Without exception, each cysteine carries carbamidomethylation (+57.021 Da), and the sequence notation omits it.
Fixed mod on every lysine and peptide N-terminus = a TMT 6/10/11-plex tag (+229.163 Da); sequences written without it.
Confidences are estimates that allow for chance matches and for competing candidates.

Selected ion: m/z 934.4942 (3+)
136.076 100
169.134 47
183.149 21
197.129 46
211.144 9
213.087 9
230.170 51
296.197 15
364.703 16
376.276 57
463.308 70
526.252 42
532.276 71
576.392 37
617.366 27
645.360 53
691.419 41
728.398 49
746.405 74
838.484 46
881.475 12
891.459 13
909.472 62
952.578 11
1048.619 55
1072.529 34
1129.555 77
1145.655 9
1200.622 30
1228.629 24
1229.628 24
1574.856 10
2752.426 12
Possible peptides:
1. GMNITYYGVPVVDDPLFDISK | high, 99%
Modified residues: only the fixed ones
Chemical formula: C124[13C]8H203N25[15N]2O37S
Calculated monoisotopic mass: 2800.4763 Da
Precursor error: -5.5 ppm
Explained intensity: 95%
Source protein: Si:ch211-121a2.2 protein (si:ch211-121a2.2, A7MBU0)
Species: Danio rerio
Observed mass: 2800.461 Da
Stretches of unproven order: G1-N3, P10-D14, P15-L16
Explained peaks: {"136.076": "imm Y", "169.134": "VP-CO internal", "183.149": "PL-CO internal", "197.129": "VP internal", "211.144": "PL internal", "213.087": "DP internal", "230.170": "whole tag", "296.197": "VPV internal", "376.276": "y1", "463.308": "y2", "526.252": "PVVDD internal", "532.276": "b3", "576.392": "y3", "617.366": "a4", "645.360": "b4", "691.419": "y4", "728.398": "b5-H2O", "746.405": "b5", "838.484": "y5", "881.475": "a6", "891.459": "b6-H2O", "909.472": "b6", "1048.619": "y7", "1072.529": "b7", "1129.555": "b8", "1200.622": "a9", "1228.629": "b9", "1229.628": "b9 isotope"}

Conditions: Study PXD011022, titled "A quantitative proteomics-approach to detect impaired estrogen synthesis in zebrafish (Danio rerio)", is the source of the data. Species: Danio rerio. Experimental condition: material: testis; time: 21 days exposure. Peptides were generated by digestion with trypsin. Mass spectrometer used: Q Exactive.